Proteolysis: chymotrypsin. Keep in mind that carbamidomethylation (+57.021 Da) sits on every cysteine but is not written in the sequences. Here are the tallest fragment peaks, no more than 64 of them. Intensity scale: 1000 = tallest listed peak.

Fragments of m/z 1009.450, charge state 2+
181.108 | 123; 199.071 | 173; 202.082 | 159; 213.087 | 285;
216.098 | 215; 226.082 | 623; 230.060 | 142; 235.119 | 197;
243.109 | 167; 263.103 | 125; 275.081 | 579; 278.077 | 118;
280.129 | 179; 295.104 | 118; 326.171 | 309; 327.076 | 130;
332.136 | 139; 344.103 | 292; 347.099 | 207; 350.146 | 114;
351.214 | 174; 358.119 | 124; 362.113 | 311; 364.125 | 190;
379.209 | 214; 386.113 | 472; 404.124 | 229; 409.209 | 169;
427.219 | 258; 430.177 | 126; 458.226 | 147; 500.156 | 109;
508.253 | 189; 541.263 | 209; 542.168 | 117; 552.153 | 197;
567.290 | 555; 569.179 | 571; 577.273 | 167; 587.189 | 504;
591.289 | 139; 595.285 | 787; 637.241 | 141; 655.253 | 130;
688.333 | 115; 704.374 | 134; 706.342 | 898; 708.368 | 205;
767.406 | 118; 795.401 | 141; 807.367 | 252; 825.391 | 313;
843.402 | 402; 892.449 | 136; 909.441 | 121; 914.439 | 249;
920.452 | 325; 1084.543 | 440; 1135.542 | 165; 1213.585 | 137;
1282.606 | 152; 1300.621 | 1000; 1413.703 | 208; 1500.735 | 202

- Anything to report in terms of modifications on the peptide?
  No, nothing to report.

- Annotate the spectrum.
  280.129: y2
706.342: y6
843.402: y7
914.439: y8
1084.543: y10
1213.585: y11
1300.621: y12
1413.703: y13
1500.735: y14
404.124: b3
263.103: y2-NH3
688.333: y6-H2O
825.391: y7-H2O
1282.606: y12-H2O
226.082: b2-H2O
386.113: b3-H2O
500.156: b4-H2O
587.189: b5-H2O
216.098: a2
202.082: NS internal
213.087: PD internal
235.119: HP internal
275.081: NC internal
326.171: PDL internal
344.103: CNS-H2O internal
350.146: HPD internal
362.113: CNS internal
379.209: GLAH internal
427.219: PDLT internal
541.263: PDLTN internal

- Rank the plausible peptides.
  ENCNSISEGLAHPDLTNF (confident, 99%)